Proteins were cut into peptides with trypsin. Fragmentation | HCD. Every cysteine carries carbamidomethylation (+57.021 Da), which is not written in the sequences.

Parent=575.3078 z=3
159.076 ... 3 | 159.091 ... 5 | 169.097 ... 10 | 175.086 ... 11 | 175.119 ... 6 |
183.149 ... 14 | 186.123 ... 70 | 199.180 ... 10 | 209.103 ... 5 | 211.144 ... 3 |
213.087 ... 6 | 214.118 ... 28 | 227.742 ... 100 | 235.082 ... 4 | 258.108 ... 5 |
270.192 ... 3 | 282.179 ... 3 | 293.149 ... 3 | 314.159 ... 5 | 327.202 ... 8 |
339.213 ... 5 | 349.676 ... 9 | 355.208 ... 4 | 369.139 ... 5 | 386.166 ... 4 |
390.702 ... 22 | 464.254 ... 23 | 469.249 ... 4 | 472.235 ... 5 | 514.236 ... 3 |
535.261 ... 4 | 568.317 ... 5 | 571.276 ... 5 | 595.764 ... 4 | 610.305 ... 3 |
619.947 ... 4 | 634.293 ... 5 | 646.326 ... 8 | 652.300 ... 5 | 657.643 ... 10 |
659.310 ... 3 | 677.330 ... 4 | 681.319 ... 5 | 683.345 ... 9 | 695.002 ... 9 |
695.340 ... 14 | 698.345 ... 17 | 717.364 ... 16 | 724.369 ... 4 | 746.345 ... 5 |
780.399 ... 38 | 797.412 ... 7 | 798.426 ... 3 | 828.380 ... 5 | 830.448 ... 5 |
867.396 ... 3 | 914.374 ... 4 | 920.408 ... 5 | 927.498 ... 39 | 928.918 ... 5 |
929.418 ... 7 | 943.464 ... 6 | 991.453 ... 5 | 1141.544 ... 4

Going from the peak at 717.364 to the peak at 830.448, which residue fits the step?
That is a gap of 113.084, so it matches leucine or isoleucine (L/I) (residue mass 113.084).

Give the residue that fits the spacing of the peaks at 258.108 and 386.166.
Gap 128.058: glutamine (Q), residue mass 128.059.

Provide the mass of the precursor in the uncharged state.
The value is 1722.902 Da, the product of (m/z − 1.00728) and 3.

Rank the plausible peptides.
QEQIQAVPIANSQAAR (99%)

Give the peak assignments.
y1 (175.119), b2 (258.108), internal PIA (282.179), b3-NH3 (369.139), b3 (386.166), y9++ (464.254), y6 (646.326), b6-NH3 (681.319), b6 (698.345), y7 (717.364), b7 (797.412), y15++ (798.426), y8 (830.448), y9 (927.498)

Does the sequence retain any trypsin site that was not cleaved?
No missed cleavages.

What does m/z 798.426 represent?
The peak at m/z 798.426 is assigned to y15++, which represents the last 15 residues (EQIQAVPIANSQAAR), charge 2+.

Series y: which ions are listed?
y1, y6, y7, y8, y9 and y15.